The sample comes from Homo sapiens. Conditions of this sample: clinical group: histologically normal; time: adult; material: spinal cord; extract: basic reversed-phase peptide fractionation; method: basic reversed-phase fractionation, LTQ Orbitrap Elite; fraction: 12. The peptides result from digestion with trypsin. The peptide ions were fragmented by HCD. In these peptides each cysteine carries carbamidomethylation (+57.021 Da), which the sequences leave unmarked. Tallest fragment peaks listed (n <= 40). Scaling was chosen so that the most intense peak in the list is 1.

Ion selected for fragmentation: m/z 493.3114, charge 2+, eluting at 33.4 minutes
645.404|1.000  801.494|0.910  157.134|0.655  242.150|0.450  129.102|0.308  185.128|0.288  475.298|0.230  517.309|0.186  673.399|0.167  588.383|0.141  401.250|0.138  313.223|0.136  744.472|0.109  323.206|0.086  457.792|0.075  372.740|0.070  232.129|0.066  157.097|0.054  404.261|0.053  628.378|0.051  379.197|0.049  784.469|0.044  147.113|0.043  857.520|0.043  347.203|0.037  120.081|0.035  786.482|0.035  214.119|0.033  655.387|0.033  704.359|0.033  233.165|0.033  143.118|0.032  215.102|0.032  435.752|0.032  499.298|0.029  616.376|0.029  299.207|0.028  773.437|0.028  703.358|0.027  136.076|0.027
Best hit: ALGVGLATRK
How sure: 99%
PTMs: none
Formula: C43H80N14O12
Theoretical neutral mass: 984.6080 Da
Error: +0.2 ppm
Share of listed intensity explained: 81%
Bond coverage: 8 of 9
Measured neutral mass: 984.608 Da
Peak identities:
147.113  y1
404.261  y3
475.298  y4
588.383  y5
645.404  y6
323.206  y6++
744.472  y7
372.740  y7++
801.494  y8
401.250  y8++
457.792  y9++
185.128  b2
242.150  b3
129.102  y1-H2O
628.378  y6-NH3
784.469  y8-NH3
157.134  a2
157.097  int. GV
214.119  int. GVG